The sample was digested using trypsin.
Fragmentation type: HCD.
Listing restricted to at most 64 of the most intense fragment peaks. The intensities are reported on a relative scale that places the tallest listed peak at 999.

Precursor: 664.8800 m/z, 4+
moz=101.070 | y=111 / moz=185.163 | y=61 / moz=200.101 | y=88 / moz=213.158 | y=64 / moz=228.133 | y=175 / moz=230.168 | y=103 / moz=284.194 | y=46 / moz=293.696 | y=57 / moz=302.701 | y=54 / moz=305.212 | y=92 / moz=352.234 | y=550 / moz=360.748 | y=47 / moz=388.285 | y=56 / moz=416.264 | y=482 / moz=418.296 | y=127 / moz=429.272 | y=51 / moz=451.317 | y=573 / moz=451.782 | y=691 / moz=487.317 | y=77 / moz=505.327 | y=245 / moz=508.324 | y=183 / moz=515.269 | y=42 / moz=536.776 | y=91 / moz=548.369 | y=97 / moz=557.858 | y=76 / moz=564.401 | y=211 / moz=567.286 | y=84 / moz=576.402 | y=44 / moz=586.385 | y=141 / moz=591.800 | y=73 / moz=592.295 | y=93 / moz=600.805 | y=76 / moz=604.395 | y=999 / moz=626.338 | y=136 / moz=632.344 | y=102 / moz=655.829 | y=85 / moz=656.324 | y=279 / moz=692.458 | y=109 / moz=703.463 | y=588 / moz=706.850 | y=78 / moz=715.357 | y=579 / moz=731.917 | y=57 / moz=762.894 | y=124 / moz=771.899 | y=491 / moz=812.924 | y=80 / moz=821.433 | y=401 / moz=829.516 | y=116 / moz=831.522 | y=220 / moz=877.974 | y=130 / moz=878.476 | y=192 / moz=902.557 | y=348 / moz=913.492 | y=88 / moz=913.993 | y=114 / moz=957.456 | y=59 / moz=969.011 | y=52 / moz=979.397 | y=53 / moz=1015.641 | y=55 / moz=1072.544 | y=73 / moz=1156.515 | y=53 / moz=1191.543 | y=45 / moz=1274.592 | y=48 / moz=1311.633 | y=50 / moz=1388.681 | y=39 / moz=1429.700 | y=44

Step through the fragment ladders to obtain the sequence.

The precursor at m/z 664.8800, charge 4+, has a neutral mass of 2655.491 Da.

We read the y series from the C-terminus, starting from water plus a proton (19.018):
y1 451.317: +432.299 = K(+304.21)
y2 564.401: +113.084 = L/I
y3 692.458: +128.057 = Q
y4 829.516: +137.058 = H
y5 1072.544: +243.028 = Y(+79.97)
y? 1429.700: +357.156 = unidentified residues
Difference between MH+ and the last y ion: 1226.80 = unidentified residues

b ions, from the N-terminus, starting at a proton (1.007):
b1 418.296: +417.289 = L/I with the terminal +304.21
b2 505.327: +87.031 = S
b3 604.395: +99.068 = V
b4 703.463: +99.068 = V
b5 831.522: +128.059 = Q
b6 902.557: +71.035 = A
b7 1015.641: +113.084 = L/I

Given the precursor mass, the b ion at 1015.641 and the y ion at 1429.700 break bonds that are 212.16 apart: a gap that fits L/I + V (order open)

Putting the steps together: [TMTpro]-LSVVQAL{212.16}{357.156}Y[Phospho]HQLK[TMTpro]. This is not a full sequence. L is written for L/I.

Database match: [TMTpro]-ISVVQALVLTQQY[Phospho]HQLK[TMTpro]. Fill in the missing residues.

The gap of 212.16 is VL, calculated 212.152.
The gap of 357.156 is TQQ, calculated 357.165.
Peptide mass: 2655.501 Da (calculated).

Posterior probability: 0.99
Peak annotations: 101.070 -> imm. Q, 185.163 -> internal LV-28, 200.101 -> internal QA, 213.158 -> internal LV, 228.133 -> internal VQ, 284.194 -> internal ALV, 305.212 -> cleaved tag, 418.296 -> b1, 451.317 -> y1, 487.317 -> b2-18, 505.327 -> b2, 536.776 -> y5^2+, 564.401 -> y2, 576.402 -> a3, 586.385 -> b3-18, 592.295 -> y6-17^2+, 600.805 -> y6^2+, 604.395 -> b3, 656.324 -> y7-17^2+, 692.458 -> y3, 703.463 -> b4, 706.850 -> y8-17^2+, 715.357 -> y8^2+, 762.894 -> y9-18^2+, 771.899 -> y9^2+, 812.924 -> y10-17^2+, 821.433 -> y10^2+, 829.516 -> y4, 831.522 -> b5, 877.974 -> y11^2+, 878.476 -> y11^2+ iso1, 902.557 -> b6, 913.492 -> y12^2+, 913.993 -> y12^2+ iso1, 969.011 -> y13-17^2+, 1015.641 -> b7, 1072.544 -> y5, 1311.633 -> y7-17, 1429.700 -> y8